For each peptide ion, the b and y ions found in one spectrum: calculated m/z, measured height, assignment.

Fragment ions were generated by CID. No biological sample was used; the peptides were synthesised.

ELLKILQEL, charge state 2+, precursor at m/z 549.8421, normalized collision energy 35
[389.2031] 100 (y(3))
[243.1339] 79 (b(2))
[484.2948] 78 (b(8) 2+)
[484.3130] 78 (b(4))
[615.3712] 53 (y(5))
[838.5397] 50 (b(7))
[743.4662] 48 (y(6))
[710.4811] 42 (b(6))
[261.1445] 41 (y(2))
[502.2871] 36 (y(4))
[967.5823] 32 (b(8))
[856.5502] 31 (y(7))
[372.2367] 28 (y(6) 2+)
[485.3208] 27 (y(8) 2+)
[597.3970] 14 (b(5))
[356.2180] 12 (b(3))
[428.7787] 10 (y(7) 2+)
[419.7735] 5 (b(7) 2+)
[299.2021] 1 (b(5) 2+)
[969.6343] 1 (y(8))

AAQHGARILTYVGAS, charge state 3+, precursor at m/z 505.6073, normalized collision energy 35
[705.3860] 100 (b(14) 2+)
[669.8675] 39 (b(13) 2+)
[641.3568] 31 (b(12) 2+)
[591.8226] 10 (b(11) 2+)
[459.7670] 6 (b(9) 2+)
[496.2402] 3 (y(5))
[490.2822] 3 (y(9) 2+)
[510.2909] 2 (b(10) 2+)
[686.8702] 2 (y(13) 2+)
[333.1768] 2 (y(4))
[403.2250] 2 (b(8) 2+)
[692.3587] 2 (b(7))
[234.1084] 2 (y(3))
[408.1990] 2 (b(4))
[346.6830] 1 (b(7) 2+)
[465.2205] 1 (b(5))
[805.4427] 1 (b(8))
[177.0870] 1 (y(2))
[597.2878] 1 (y(6))
[918.5268] 1 (b(9))
[710.3719] 1 (y(7))
[271.1401] 1 (b(3))
[622.8409] 1 (y(12) 2+)
[554.3115] 1 (y(11) 2+)
[536.2576] 1 (b(6))
[1019.5745] 1 (b(10))
[722.3888] 1 (y(14) 2+)
[1182.6378] 1 (b(11))
[823.4560] 1 (y(8))
[233.1139] 1 (b(5) 2+)
[143.0815] 1 (b(2))

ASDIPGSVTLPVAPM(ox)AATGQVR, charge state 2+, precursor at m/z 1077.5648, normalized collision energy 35
[1213.6357] 100 (y(12))
[884.4747] 46 (y(18) 2+)
[941.4938] 31 (b(10))
[946.4775] 19 (y(9))
[1427.7675] 16 (y(14))
[1017.5146] 15 (y(10))
[1326.7198] 9 (y(13))
[1208.6521] 6 (b(13))
[828.4098] 6 (b(9))
[1767.9421] 4 (y(18))
[1137.6150] 4 (b(12))
[1526.8359] 3 (y(15))
[727.3621] 3 (b(8))
[560.3151] 2 (y(5))
[1594.8146] 1 (b(17))
[459.2674] 1 (y(4))
[1670.8894] 1 (y(17))
[702.3893] 1 (y(7))
[1116.5830] 1 (y(11))
[1980.0106] 1 (b(21))
[1695.8622] 1 (b(18))
[1042.0463] 1 (y(21) 2+)
[631.3522] 1 (y(6))
[1038.5466] 1 (b(11))
[1613.8679] 1 (y(16))
[607.3215] 1 (y(12) 2+)
[1880.9423] 1 (b(20))
[1881.0262] 1 (y(19))
[541.2617] 1 (b(6))
[628.2937] 1 (b(7))
[1523.7775] 1 (b(16))
[387.1874] 1 (b(4))
[807.4376] 1 (y(16) 2+)
[998.5302] 1 (y(20) 2+)
[663.8635] 1 (y(13) 2+)
[849.4247] 1 (y(8))
[835.9484] 1 (y(17) 2+)
[1752.8837] 1 (b(19))
[1452.7402] 1 (b(15))
[484.2402] 1 (b(5))
[402.2459] 1 (y(3))
[714.3874] 1 (y(14) 2+)
[1305.7048] 1 (b(14))

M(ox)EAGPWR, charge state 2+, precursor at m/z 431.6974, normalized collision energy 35
[586.3096] 100 (y(5))
[515.2725] 84 (y(4))
[348.1224] 46 (b(3))
[277.0853] 40 (b(2))
[458.2510] 19 (y(3))
[175.1190] 16 (y(1))
[405.1439] 12 (b(4))
[715.3522] 11 (y(6))
[688.2759] 5 (b(6))
[361.1983] 4 (y(2))
[258.1399] 2 (y(4) 2+)
[358.1797] 1 (y(6) 2+)
[502.1966] 1 (b(5))

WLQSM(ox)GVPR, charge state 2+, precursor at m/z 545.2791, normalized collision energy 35
[272.1717] 100 (y(2))
[790.3876] 64 (y(7))
[818.3865] 51 (b(7))
[662.2966] 36 (b(5))
[662.3290] 36 (y(6))
[428.2292] 21 (b(3))
[428.2616] 21 (y(4))
[300.1707] 17 (b(2))
[395.6974] 10 (y(7) 2+)
[575.2970] 5 (y(5))
[175.1190] 4 (y(1))
[903.4717] 4 (y(8))
[371.2401] 3 (y(3))
[452.2395] 3 (y(8) 2+)
[515.2612] 3 (b(4))
[719.3181] 2 (b(6))
[915.4393] 1 (b(8))
[288.1521] 1 (y(5) 2+)